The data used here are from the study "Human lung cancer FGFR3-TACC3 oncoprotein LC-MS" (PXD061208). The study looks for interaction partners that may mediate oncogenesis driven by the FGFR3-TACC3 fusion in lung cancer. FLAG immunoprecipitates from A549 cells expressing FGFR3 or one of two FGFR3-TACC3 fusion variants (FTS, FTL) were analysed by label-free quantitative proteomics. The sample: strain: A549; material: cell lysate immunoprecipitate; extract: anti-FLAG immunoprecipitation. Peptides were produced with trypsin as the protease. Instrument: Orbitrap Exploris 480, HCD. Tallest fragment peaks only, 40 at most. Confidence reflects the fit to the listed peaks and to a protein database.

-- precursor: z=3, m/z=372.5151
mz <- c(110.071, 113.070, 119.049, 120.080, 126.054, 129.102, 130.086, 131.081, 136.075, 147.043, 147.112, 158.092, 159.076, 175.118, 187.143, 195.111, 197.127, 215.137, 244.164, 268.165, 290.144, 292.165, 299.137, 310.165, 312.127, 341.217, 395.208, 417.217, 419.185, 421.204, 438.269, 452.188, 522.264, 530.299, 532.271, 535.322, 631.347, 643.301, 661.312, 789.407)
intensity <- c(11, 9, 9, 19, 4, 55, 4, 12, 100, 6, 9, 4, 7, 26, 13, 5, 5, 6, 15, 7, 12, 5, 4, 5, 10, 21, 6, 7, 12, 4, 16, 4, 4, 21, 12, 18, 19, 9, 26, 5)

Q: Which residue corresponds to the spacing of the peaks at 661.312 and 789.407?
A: The difference is 128.095, which corresponds to lysine (K), residue mass 128.095.

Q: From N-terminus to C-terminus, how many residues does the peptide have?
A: 8 residues long.

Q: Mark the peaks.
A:
| m/z | ion |
|---|---|
| 136.075 | imm(Y) |
| 158.092 | y1-NH3 |
| 175.118 | y1 |
| 290.144 | y2 |
| 299.137 | a2 |
| 395.208 | y6^2 |
| 419.185 | y3 |
| 421.204 | int(YKE) |
| 532.271 | y4 |
| 643.301 | y5-H2O |
| 661.312 | y5 |
| 789.407 | y6 |

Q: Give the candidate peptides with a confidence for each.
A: YYKEIEDR (confident, 99%)